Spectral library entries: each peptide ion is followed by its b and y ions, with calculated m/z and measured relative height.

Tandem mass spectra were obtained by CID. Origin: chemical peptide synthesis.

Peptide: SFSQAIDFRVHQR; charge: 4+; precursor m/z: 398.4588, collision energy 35
152.092 (1) [y2(2+)]
175.119 (1) [y1]
180.440 (1) [y4(3+)]
220.622 (1) [y3(2+)]
232.474 (1) [y5(3+)]
235.108 (12) [b2]
270.156 (1) [y4(2+)]
281.496 (24) [y6(3+)]
303.178 (2) [y2]
319.839 (2) [y7(3+)]
322.140 (1) [b3]
348.207 (1) [y5(2+)]
357.533 (3) [y8(3+)]
381.212 (5) [y9(3+)]
421.741 (10) [y6(2+)]
423.899 (2) [y10(3+)]
430.219 (1) [b11(3+)]
440.236 (1) [y3]
450.198 (1) [b4]
452.909 (100) [y11(3+)]
479.254 (23) [y7(2+)]
501.932 (4) [y12(3+)]
521.235 (5) [b5]
535.796 (8) [y8(2+)]
539.305 (1) [y4]
571.315 (18) [y9(2+)]
576.296 (1) [b10(2+)]
634.320 (1) [b6]
635.344 (1) [y10(2+)]
749.346 (1) [b7]
842.474 (1) [y6]
896.415 (1) [b8]

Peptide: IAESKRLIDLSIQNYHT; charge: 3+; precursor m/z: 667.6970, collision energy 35
257.124 (11) [y2]
265.153 (1) [b5(2+)]
314.171 (4) [b3]
331.648 (2) [y5(2+)]
343.203 (1) [b6(2+)]
388.190 (5) [y6(2+)]
399.745 (6) [b7(2+)]
401.203 (3) [b4]
420.188 (5) [y3]
431.706 (2) [y7(2+)]
456.287 (26) [b8(2+)]
488.248 (3) [y8(2+)]
513.801 (64) [b9(2+)]
529.298 (4) [b5]
534.231 (18) [y4]
570.343 (40) [b10(2+)]
602.304 (5) [y10(2+)]
613.859 (42) [b11(2+)]
658.846 (16) [y11(2+)]
662.289 (1) [y5]
670.401 (2) [b12(2+)]
685.399 (4) [b6]
734.430 (30) [b13(2+)]
736.896 (9) [y12(2+)]
775.373 (31) [y6]
791.452 (43) [b14(2+)]
798.483 (13) [b7]
800.944 (12) [y13(2+)]
844.460 (79) [y14(2+)]
862.405 (44) [y7]
872.983 (100) [b15(2+)]
908.981 (82) [y15(2+)]
911.567 (14) [b8]
941.513 (15) [b16(2+)]
944.500 (33) [y16(2+)]
975.489 (40) [y8]
1026.594 (15) [b9]
1090.516 (16) [y9]
1139.678 (8) [b10]
1203.600 (2) [y10]
1226.710 (3) [b11]
1316.684 (1) [y11]
1339.794 (3) [b12]
1467.853 (1) [b13]

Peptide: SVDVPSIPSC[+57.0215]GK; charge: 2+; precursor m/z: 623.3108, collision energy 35
187.108 (4) [b2]
204.134 (1) [y2]
302.135 (20) [b3]
331.171 (1) [y6(2+)]
364.165 (1) [y3]
401.203 (30) [b4]
423.213 (6) [y8(2+)]
451.197 (1) [y4]
472.747 (2) [y9(2+)]
498.256 (1) [b5]
530.261 (3) [y10(2+)]
548.250 (23) [y5]
579.795 (1) [y11(2+)]
585.288 (1) [b6]
661.334 (1) [y6]
698.372 (10) [b7]
748.366 (2) [y7]
795.425 (1) [b8]
845.419 (100) [y8]
882.457 (1) [b9]
944.487 (3) [y9]
1042.487 (1) [b10]
1059.514 (9) [y10]
1099.509 (1) [b11]